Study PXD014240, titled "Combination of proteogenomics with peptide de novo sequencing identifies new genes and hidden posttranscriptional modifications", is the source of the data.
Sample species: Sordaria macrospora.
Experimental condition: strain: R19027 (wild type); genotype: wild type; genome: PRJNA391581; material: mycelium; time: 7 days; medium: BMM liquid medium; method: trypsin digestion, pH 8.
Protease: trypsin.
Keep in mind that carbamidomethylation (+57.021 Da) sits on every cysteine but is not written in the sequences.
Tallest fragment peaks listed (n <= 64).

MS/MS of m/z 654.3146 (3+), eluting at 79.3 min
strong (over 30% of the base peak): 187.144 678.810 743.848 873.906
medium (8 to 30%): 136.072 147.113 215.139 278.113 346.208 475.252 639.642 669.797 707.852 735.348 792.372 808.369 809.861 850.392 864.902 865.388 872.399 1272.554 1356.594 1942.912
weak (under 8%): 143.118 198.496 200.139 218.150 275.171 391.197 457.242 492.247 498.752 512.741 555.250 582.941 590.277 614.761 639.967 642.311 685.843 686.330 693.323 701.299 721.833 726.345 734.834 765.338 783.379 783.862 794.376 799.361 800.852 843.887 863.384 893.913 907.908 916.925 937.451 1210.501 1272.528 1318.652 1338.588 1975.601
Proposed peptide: not identified